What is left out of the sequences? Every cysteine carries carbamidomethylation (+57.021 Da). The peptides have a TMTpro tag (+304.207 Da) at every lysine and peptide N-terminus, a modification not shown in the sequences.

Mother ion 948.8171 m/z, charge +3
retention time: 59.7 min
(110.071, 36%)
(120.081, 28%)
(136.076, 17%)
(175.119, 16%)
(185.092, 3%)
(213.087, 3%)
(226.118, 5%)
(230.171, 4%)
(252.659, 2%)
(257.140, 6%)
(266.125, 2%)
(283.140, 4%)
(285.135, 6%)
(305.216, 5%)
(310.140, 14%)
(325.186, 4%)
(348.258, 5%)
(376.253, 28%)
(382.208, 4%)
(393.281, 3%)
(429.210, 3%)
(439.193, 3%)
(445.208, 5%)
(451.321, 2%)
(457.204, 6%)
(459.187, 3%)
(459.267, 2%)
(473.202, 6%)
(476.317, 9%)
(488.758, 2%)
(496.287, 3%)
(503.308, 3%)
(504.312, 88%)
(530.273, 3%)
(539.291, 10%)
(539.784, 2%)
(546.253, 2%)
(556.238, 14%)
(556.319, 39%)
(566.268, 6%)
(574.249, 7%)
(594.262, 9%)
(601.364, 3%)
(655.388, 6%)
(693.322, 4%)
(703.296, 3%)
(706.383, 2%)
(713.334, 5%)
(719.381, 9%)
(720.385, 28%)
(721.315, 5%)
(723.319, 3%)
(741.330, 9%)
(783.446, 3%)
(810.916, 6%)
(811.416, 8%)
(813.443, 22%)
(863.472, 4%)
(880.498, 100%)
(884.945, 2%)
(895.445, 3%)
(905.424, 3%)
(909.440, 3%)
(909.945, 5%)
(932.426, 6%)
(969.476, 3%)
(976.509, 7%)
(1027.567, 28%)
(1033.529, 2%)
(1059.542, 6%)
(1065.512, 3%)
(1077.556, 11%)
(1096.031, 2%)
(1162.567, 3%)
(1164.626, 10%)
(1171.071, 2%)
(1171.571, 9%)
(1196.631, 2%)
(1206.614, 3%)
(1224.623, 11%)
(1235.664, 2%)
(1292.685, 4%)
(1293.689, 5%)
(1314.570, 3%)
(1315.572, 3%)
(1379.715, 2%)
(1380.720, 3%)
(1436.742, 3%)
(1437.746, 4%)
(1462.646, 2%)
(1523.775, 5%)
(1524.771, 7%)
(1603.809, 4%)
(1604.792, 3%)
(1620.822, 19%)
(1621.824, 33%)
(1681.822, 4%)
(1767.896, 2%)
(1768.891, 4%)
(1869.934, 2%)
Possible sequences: {"AQPPDYTFPSGSGAHFPQVPGGAVR": "99%"}
Calculated monoisotopic mass: 2843.4316 Da; Explained intensity: 80%; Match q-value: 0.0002; Measured neutral mass: 2843.429 Da; Order not fixed by the main ion series: P4-D5, G21-V24
Fragment matches: 110.071 imm. H, 120.081 imm. F, 136.076 imm. Y, 175.119 y(1), 185.092 int PS, 213.087 int PD, 226.118 int QP, 257.140 int HF-CO, 266.125 int GAH, 283.140 int PGGA, 285.135 int HF, 305.216 intact tag, 310.140 int PPD, 325.186 int PQV, 348.258 a(1), 376.253 b(1), 382.208 int QVPG, 457.204 int PSGSGA, 459.267 y(5), 473.202 int PPDY, 476.317 a(2), 504.312 b(2), 539.291 y(6)-NH3, 556.319 y(6), 574.249 int PPDYT, 601.364 b(3), 655.388 y(7), 721.315 int PPDYTF, 783.446 y(8), 810.916 y(17)++, 811.416 y(17)++ M+1, 813.443 b(5), 863.472 y(9)-NH3, 880.498 y(9), 909.440 b(15)++, 909.945 b(15)++ M+1, 976.509 b(6), 1027.567 y(10), 1059.542 b(7)-H2O, 1065.512 y(21)-NH3++, 1077.556 b(7), 1162.567 y(23)-NH3++, 1164.626 y(11), 1171.071 y(23)++, 1196.631 a(8), 1206.614 b(8)-H2O, 1224.623 b(8), 1235.664 y(12), 1292.685 y(13), 1293.689 y(13) M+1, 1379.715 y(14), 1380.720 y(14) M+1, 1436.742 y(15), 1437.746 y(15) M+1, 1523.775 y(16), 1524.771 y(16) M+1, 1603.809 y(17)-NH3, 1620.822 y(17), 1621.824 y(17) M+1, 1767.896 y(18), 1768.891 y(18) M+1

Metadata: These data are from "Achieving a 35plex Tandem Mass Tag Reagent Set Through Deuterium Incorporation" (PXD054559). Source organism: Homo sapiens. The sample: material: cells. Digestion of the proteins employed trypsin. Spectra were acquired by HCD fragmentation.